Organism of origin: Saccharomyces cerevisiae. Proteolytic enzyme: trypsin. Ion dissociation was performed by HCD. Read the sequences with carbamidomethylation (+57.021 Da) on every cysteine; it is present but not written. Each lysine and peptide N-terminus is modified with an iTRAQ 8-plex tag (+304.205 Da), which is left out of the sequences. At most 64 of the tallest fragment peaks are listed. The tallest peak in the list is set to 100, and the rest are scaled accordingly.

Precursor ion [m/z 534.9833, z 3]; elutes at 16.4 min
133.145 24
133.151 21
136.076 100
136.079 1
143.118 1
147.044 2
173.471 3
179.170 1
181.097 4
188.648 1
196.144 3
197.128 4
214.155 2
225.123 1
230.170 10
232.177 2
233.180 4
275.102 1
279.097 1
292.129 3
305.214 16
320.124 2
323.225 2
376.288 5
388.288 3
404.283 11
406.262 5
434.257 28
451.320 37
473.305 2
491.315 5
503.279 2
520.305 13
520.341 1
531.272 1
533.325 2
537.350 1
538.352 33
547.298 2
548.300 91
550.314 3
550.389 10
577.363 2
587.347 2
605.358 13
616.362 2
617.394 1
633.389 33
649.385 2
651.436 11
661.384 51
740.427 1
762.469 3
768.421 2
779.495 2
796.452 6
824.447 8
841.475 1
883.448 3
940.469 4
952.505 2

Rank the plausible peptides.
* ENLYQLSK - 0.99

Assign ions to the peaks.
- y1 +K, 451.320
- y2 +S, 538.352
- y3 +L, 651.436
- y4 +Q, 779.495
- b1 +E, 434.257
- b2 +N, 548.300
- b3 +L, 661.384
- b4 +Y, 824.447
- b5 +Q, 952.505
- y2-H2O, 520.341
- y4-NH3, 762.469
- b2-NH3, 531.272
- a1, 406.262
- a2, 520.305
- a3, 633.389
- a4, 796.452
- int(YQ), 292.129
- imm. Y, 136.076
- tag ion, 305.214

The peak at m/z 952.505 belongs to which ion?
The peak at m/z 952.505 is assigned to b5, which represents the first 5 residues (ENLYQ), charge 1+.